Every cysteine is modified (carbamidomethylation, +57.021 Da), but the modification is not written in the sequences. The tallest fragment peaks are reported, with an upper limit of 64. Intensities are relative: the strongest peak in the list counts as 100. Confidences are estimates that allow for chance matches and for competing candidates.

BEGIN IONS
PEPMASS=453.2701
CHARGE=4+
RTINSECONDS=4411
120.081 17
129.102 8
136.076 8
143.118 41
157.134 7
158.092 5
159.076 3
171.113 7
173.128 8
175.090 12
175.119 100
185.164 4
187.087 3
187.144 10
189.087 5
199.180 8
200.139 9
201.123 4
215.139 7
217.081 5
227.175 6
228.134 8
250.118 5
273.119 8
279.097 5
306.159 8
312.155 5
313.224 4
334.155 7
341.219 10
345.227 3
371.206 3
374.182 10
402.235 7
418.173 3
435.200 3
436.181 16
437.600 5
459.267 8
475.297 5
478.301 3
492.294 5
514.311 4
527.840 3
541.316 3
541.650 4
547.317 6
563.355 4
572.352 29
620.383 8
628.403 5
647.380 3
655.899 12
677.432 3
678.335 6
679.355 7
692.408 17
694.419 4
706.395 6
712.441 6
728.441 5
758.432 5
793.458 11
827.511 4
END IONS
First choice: GIDTLANAVKVTLGPKGR (confident, 99%)
Modified residues: none
Matched intensity: 39%
Bonds covered: 11 of 17
Protein's organism: Bacteroides intestinalis
Order not fixed by the main ion series: G1-I2, D3-T4, T12-L13, G14-G17
Interpreted peaks: 143.118: a2 | 158.092: y1-NH3 | 171.113: b2 | 175.119: y1 | 437.600: y13+++ | 475.297: y14+++ | 478.301: y9++ | 514.311: y5 | 527.840: y10++ | 547.317: y16+++ | 563.355: y11++ | 620.383: y12++ | 647.380: y13-NH3++ | 655.899: y13++ | 712.441: y14++ | 728.441: y7 | 827.511: y8

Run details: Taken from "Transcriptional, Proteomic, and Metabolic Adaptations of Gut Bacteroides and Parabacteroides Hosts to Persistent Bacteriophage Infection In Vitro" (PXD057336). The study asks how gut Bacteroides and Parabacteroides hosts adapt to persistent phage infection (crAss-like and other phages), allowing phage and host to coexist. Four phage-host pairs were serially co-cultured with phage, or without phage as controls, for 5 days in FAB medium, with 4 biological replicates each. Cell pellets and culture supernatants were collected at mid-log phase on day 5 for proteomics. Digestion protease: trypsin. MS instrument: Orbitrap Exploris 480 | fragmentation: HCD.